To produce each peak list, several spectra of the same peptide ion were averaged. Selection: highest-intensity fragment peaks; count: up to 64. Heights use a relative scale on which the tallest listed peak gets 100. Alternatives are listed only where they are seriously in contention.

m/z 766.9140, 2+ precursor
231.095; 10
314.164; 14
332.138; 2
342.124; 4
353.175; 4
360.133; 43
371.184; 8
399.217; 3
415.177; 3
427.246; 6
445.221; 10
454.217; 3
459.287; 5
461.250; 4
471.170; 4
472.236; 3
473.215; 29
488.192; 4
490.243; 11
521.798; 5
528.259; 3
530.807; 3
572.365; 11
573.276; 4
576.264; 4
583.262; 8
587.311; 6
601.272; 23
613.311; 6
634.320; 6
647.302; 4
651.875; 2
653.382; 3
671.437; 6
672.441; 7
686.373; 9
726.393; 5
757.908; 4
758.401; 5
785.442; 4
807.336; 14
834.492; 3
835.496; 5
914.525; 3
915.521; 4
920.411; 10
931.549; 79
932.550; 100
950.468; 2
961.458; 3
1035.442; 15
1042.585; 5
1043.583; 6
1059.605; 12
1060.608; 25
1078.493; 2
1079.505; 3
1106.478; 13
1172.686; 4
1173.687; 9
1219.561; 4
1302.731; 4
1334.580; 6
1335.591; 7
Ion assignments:
231.10,b(2)
332.14,a(3)
342.12,b(3)-18
360.13,b(3)
473.22,b(4)
530.81,y(9)^2
583.26,b(5)-18
601.27,b(5)
651.88,y(11)^2
672.44,y(6)
757.91,prec-18^2
758.40,prec-17^2
835.50,y(7)
915.52,y(8)-17
932.55,y(8)
1043.58,y(9)-17
1060.61,y(9)
1173.69,y(10)
1302.73,y(11)
ID: TEELQPYVLN[Deamidated]VVK
Probability: 0.60
Alternative assignments: TEELQ[Deamidated]PYVLNVVK (0.35)
Same sequence; the site is what is uncertain.

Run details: Species of origin: Zea mays. Fragmentation method: CID.